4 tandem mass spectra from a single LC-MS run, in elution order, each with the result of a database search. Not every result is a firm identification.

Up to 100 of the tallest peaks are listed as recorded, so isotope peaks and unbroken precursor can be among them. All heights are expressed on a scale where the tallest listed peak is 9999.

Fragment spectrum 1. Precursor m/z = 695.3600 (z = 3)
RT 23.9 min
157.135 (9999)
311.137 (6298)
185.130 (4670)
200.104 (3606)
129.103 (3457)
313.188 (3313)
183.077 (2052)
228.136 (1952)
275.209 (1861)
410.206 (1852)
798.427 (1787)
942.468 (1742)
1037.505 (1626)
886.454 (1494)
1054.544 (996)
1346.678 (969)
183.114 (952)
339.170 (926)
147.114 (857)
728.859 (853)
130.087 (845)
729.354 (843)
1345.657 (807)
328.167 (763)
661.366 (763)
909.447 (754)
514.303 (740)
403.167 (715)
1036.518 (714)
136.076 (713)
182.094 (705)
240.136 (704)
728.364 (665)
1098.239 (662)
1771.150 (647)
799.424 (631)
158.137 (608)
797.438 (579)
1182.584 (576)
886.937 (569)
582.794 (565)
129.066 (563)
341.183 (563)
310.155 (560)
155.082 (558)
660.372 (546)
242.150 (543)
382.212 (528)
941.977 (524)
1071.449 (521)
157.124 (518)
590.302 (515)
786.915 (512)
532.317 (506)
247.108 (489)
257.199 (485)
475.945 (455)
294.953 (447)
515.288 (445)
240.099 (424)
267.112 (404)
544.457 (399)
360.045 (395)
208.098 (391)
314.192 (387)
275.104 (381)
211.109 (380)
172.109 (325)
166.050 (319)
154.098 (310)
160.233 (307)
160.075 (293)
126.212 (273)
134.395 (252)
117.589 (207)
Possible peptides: {"ALQAQVQYQQQHEQQ[+0.9840]KK": 0.80, "ALQAQVQYQQQHEQ[+0.9840]QKK": 0.20}
Fragment assignments for the first candidate: 147.114 y1, 275.209 y2, 532.317 y4, 661.366 y5, 798.427 y6, 1054.544 y8, 1182.584 y9, 1345.657 y10, 886.454 y14^2, 185.130 b2, 313.188 b3, 129.103 y1-H2O, 130.087 y1-NH3, 257.199 y2-H2O, 514.303 y4-H2O, 515.288 y4-NH3, 909.447 y7-NH3, 1036.518 y8-H2O, 1037.505 y8-NH3, 582.794 y9-H2O^2, 728.364 y11-H2O^2, 728.859 y11-NH3^2, 941.977 y15-NH3^2, 157.135 a2, 172.109 internal-QA-CO, 200.104 internal-QA, 228.136 internal-QV, 242.150 internal-LQ, 267.112 internal-HE, 328.167 internal-QAQ, 136.076 immonium Y, 158.137 a2+i, 314.192 b3+i, 729.354 y11-NH3^2+i, 799.424 y6+i

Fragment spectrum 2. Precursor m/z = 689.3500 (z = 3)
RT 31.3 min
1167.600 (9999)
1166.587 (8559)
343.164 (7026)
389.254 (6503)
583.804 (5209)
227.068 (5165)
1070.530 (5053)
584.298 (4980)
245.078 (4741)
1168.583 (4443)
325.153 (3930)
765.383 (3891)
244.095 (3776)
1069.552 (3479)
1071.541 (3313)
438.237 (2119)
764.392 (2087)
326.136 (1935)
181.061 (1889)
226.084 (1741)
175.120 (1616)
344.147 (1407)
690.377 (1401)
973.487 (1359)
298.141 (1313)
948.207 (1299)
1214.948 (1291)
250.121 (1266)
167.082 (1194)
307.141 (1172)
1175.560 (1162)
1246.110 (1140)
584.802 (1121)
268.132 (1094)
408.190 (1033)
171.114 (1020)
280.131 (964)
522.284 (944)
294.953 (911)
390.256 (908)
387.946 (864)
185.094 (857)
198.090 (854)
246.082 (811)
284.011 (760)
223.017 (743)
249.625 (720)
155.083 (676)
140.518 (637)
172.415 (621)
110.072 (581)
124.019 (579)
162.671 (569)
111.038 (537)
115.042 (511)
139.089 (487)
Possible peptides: {"QDVLGPSTTPPAHSSSN[+0.9840]TIR": 0.85}
Molecular formula: C86H140N26O33
Monoisotopic mass: 2065.0076 Da
Order not shown by the fragments: Q1-D2, L4-T9, A12-H13, S14-N17, T18-I19
Fragment assignments: 175.120 y1, 389.254 y3, 765.383 y7, 973.487 y9, 1070.530 y10, 1167.600 y11, 584.298 y11^2, 244.095 b2, 343.164 b3, 226.084 b2-H2O, 227.068 b2-NH3, 325.153 b3-H2O, 326.136 b3-NH3, 438.237 b4-H2O, 155.083 internal-GP, 167.082 internal-PS-H2O, 171.114 internal-LG, 185.094 internal-PS, 110.072 immonium H, 390.256 y3+i, 584.802 y11^2+i, 1071.541 y10+i

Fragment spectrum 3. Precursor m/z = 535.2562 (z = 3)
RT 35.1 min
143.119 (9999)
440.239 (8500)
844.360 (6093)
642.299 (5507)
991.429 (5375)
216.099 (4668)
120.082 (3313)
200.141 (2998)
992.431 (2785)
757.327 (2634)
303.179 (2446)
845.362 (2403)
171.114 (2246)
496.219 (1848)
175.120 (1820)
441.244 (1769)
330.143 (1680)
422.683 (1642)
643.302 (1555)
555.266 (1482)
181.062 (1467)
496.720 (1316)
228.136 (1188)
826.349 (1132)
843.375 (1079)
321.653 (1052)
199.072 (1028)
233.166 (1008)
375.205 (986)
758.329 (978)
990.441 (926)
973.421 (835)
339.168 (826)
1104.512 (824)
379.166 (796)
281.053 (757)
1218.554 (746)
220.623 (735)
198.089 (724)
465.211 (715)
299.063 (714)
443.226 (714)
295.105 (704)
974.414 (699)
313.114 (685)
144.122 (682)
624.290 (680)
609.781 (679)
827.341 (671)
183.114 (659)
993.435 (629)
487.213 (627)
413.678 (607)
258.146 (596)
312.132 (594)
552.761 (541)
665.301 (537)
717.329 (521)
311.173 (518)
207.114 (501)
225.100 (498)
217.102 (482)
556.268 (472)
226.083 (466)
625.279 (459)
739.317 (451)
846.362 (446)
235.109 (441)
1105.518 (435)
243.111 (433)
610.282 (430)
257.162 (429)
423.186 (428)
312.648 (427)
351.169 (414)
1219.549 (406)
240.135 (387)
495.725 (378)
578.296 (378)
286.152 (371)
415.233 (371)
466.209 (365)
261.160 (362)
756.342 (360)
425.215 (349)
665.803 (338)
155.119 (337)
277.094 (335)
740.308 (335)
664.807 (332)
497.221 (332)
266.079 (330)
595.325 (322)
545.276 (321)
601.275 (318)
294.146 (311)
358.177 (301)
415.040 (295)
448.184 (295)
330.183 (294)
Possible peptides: {"GLSQNLFSN[+0.9840]SDHQR": 0.99}
Molecular formula: C66H102N22O25
Monoisotopic mass: 1602.7386 Da
Order not shown by the fragments: G1-L2
Fragment assignments: 175.120 y1, 303.179 y2, 440.239 y3, 220.623 y3^2, 555.266 y4, 642.299 y5, 321.653 y5^2, 757.327 y6, 379.166 y6^2, 844.360 y7, 422.683 y7^2, 991.429 y8, 496.219 y8^2, 1104.512 y9, 552.761 y9^2, 1218.554 y10, 609.781 y10^2, 717.329 y12^2, 171.114 b2, 258.146 b3, 286.152 y2-NH3, 624.290 y5-H2O, 625.279 y5-NH3, 312.648 y5-H2O^2, 739.317 y6-H2O, 826.349 y7-H2O, 413.678 y7-H2O^2, 973.421 y8-H2O, 487.213 y8-H2O^2, 664.807 y11-H2O^2, 665.301 y11-NH3^2, 240.135 b3-H2O, 595.325 b6-H2O, 143.119 a2, 198.089 internal-SQ-H2O, 200.141 internal-NL-CO, 207.114 internal-FS-CO, 216.099 internal-SQ, 228.136 internal-NL, 233.166 internal-LF-CO, 235.109 internal-FS, 243.111 internal-QN, 261.160 internal-LF, 312.132 internal-SQN-H2O, 330.143 internal-SQN, 375.205 internal-NLF, 443.226 internal-LSQN, 120.082 immonium F, 144.122 a2+i, 217.102 internal-SQ+i, 423.186 y7^2+i, 441.244 y3+i, 496.720 y8^2+i, 497.221 y8^2+2i, 556.268 y4+i, 610.282 y10^2+i, 643.302 y5+i, 665.803 y11-NH3^2+i, 758.329 y6+i, 845.362 y7+i, 846.362 y7+2i, 992.431 y8+i, 993.435 y8+2i, 1105.518 y9+i, 1219.549 y10+i

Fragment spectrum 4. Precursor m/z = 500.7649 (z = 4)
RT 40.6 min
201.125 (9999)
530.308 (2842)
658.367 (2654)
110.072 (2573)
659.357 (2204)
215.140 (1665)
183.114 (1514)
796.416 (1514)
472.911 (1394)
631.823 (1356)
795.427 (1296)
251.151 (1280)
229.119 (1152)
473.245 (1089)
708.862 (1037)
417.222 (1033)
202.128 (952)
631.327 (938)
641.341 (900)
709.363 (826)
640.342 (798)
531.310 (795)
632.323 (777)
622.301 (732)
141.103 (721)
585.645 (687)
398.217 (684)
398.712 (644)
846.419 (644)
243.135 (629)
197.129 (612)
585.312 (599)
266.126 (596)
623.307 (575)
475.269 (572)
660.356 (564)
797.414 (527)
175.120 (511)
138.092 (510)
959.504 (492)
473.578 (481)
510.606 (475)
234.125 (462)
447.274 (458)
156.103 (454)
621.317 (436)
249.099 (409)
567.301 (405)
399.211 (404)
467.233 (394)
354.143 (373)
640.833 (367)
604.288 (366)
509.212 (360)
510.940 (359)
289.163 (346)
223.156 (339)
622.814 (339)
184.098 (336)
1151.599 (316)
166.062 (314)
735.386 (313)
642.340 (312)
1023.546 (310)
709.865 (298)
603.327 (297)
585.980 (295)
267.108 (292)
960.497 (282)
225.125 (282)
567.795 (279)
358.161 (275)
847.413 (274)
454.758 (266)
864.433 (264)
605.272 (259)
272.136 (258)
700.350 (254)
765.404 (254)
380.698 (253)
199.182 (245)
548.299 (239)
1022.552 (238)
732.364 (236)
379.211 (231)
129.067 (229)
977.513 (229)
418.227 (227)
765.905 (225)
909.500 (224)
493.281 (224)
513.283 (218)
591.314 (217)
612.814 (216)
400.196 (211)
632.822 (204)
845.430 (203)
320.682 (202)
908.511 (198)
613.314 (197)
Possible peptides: {"DLEILHQQN[+0.9840]IHQLQNR": 0.80, "DLEILHQQ[+0.9840]NIHQLQNR": 0.15}
Fragment assignments for the first candidate: 175.120 y1, 289.163 y2, 417.222 y3, 530.308 y4, 658.367 y5, 795.427 y6, 398.217 y6^2, 908.511 y7, 454.758 y7^2, 1023.546 y8, 1151.599 y9, 708.862 y11^2, 472.911 y11^3, 765.404 y12^2, 510.606 y12^3, 548.299 y13^3, 591.314 y14^3, 229.119 b2, 358.161 b3, 977.513 b8, 272.136 y2-NH3, 399.211 y3-H2O, 400.196 y3-NH3, 513.283 y4-NH3, 641.341 y5-NH3, 567.795 y9-NH3^2, 631.823 y10-NH3^2, 700.350 y11-NH3^2, 959.504 b8-H2O, 201.125 a2, 215.140 internal-LE-CO, 223.156 internal-LH-CO, 225.125 internal-LE-H2O, 243.135 internal-LE, 251.151 internal-LH, 266.126 internal-HQ, 379.211 internal-LHQ, 493.281 internal-EILH, 509.212 internal-HQQN[+0.9840], 110.072 immonium H, 202.128 a2+i, 418.227 y3+i, 473.245 y11^3+i, 473.578 y11^3+2i, 510.940 y12^3+i, 531.310 y4+i, 632.323 y10-NH3^2+i, 632.822 y10-NH3^2+2i, 642.340 y5-NH3+i, 709.363 y11^2+i, 709.865 y11^2+2i, 765.905 y12^2+i

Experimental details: The material is from Homo sapiens. Peptides were generated by digestion with trypsin. Peptide fragmentation: HCD.